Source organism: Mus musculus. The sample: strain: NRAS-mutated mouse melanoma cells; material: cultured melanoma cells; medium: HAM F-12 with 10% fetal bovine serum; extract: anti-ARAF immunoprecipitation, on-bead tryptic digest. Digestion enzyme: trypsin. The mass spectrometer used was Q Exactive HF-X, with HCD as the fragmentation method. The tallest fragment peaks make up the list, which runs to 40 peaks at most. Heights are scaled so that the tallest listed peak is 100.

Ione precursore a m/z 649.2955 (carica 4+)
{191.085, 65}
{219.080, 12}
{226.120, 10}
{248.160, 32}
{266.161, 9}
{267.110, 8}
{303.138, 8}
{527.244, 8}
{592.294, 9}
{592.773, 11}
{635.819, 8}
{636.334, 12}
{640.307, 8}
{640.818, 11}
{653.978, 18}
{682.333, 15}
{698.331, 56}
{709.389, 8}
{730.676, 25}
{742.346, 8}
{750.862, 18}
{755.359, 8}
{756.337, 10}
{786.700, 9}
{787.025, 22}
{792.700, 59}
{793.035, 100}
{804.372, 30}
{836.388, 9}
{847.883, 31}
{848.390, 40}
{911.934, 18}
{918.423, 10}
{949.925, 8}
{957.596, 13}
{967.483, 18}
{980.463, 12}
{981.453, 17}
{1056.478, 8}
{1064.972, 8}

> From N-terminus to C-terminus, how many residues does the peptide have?
Residues: 21.

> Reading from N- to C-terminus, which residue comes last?
Lysine, symbol K.

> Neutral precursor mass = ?
With 1.00728 as the proton mass, (m/z − 1.00728) × 4 = 2593.153 Da.

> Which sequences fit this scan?
SMWTEHKSPDGRTYYYNTETK
Estimated probability: 99%

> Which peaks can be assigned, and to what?
793.04 y19+++ 13C; 191.09 a2; 792.70 y19+++; 698.33 y11++; 848.39 y14++ 13C; 248.16 y2; 847.88 y14++; 804.37 y13++; 730.68 y18+++; 653.98 y16+++; 911.93 y15++; 980.46 y16++; 219.08 b2; 918.42 y7; 592.29 y5; 266.16 internal HK; 836.39 y20+++; 755.36 y6; 267.11 internal EH

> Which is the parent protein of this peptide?
Pre-mRNA-processing factor 40 homolog A (Prpf40a, Q9R1C7), residues 144 to 164.

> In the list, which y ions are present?
y2, y5, y6, y7, y11, y13, y14, y15, y16, y18, y19 and y20.

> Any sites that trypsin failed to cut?
Yes, 2; the enzyme did not cut after K7 and R12.

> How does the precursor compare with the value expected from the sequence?
-0.6 ppm, based on a calculated m/z of 649.2959.